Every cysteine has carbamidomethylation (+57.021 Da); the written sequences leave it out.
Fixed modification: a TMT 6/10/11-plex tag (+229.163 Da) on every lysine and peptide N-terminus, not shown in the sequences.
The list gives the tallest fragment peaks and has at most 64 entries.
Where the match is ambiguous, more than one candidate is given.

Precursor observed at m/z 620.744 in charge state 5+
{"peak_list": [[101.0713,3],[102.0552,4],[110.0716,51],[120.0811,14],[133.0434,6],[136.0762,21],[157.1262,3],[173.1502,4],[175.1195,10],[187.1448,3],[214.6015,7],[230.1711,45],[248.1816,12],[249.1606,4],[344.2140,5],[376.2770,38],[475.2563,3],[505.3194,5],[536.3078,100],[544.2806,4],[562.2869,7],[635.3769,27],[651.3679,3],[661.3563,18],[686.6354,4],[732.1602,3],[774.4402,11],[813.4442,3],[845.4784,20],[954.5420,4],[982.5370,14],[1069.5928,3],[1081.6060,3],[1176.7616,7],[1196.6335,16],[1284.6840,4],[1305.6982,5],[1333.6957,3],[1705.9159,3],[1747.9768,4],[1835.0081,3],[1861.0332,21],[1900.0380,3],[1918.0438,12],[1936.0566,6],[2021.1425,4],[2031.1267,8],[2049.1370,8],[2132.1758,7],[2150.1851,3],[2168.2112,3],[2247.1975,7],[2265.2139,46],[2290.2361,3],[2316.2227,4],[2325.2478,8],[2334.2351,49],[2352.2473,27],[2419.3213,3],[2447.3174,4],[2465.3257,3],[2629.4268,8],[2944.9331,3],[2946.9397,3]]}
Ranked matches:
- NMSVIAHVDHGKSTLTDSLVCK: very strong, 99%
Elemental formula: C125[13C]12H230N33[15N]3O40S2
Backbone bonds with an ion: 20 of 21
From protein: Elongation factor 2 (EEF2, P13639)
Species: Homo sapiens
Observed mass: 3098.684 Da
Stretches of unproven order: G11-K12
Fragment assignments: 376.2770 -> y1, 536.3078 -> y2, 635.3769 -> y3, 344.2140 -> b1, 475.2563 -> b2, 562.2869 -> b3, 661.3563 -> b4, 774.4402 -> b5, 845.4784 -> b6, 982.5370 -> b7, 1081.6060 -> b8, 1196.6335 -> b9, 1333.6957 -> b10, 1747.9768 -> b12, 1835.0081 -> b13, 1936.0566 -> b14, 2049.1370 -> b15, 2150.1851 -> b16, 2265.2139 -> b17, 2352.2473 -> b18, 2465.3257 -> b19, 544.2806 -> b3-H2O, 1918.0438 -> b14-H2O, 2031.1267 -> b15-H2O, 2132.1758 -> b16-H2O, 2247.1975 -> b17-H2O, 2334.2351 -> b18-H2O, 2447.3174 -> b19-H2O, 954.5420 -> a7, 1305.6982 -> a10, 2021.1425 -> a15, 110.0716 -> imm H, 133.0434 -> imm C(cam), 230.1711 -> intact tag

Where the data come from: The biological source of the sample is Homo sapiens. Sample details: strain: iPSC line with NKX2-1 GFP and SFTPC tdTomato reporters; material: iPSC-derived alveolar epithelial type 2 cells; genotype: doxycycline-inducible KRAS G12D in AAVS1; extract: whole proteome; tmt mix: doxycycline vs vehicle. Digestion of the proteins employed trypsin. Source instrument: Q Exactive HF-X. Fragment m/z values are singly charged equivalents where a charge could be assigned, and as recorded otherwise.